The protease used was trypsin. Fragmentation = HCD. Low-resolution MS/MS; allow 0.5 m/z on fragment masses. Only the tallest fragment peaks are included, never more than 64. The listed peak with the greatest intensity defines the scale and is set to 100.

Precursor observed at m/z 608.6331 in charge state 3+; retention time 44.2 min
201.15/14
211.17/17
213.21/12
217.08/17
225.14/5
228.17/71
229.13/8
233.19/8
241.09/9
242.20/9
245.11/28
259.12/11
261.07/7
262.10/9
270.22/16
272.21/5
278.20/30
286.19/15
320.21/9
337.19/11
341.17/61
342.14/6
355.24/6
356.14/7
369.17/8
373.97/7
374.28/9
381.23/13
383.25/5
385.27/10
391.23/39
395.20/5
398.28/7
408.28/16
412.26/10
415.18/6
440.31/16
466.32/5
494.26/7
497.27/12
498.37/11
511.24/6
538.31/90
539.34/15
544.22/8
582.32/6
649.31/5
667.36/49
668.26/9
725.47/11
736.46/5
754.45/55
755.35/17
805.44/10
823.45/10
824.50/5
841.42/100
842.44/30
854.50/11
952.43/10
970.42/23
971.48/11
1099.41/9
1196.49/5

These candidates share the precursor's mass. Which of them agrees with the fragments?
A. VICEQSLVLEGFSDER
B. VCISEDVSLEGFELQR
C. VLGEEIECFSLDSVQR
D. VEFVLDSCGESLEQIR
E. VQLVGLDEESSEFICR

The peptide is VQLVGLDEESSEFICR (E). b and y ion matches: 5 for A, 2 for B, 5 for C, 2 for D and 14 for E.

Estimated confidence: 0.99
Assignments:
| m/z | ion |
|---|---|
| 211.17 | b2-NH3+ |
| 228.17 | b2+ |
| 261.07 | y2-NH3+ |
| 278.20 | y2+ |
| 341.17 | b3+ |
| 374.28 | y3-NH3+ |
| 391.23 | y3+ |
| 440.31 | b4+ |
| 497.27 | b5+ |
| 538.31 | y4+ |
| 539.34 | y4+ iso1 |
| 649.31 | y5-H2O+ |
| 667.36 | y5+ |
| 668.26 | y5+ iso1 |
| 725.47 | b7+ |
| 736.46 | y6-H2O+ |
| 754.45 | y6+ |
| 755.35 | y6+ iso1 |
| 823.45 | y7-H2O+ |
| 824.50 | y7-H2O+ iso1 |
| 841.42 | y7+ |
| 842.44 | y7+ iso1 |
| 854.50 | b8+ |
| 952.43 | y8-H2O+ |
| 970.42 | y8+ |
| 971.48 | y8+ iso1 |
| 1099.41 | y9+ |
| 1196.49 | y10-H2O+ |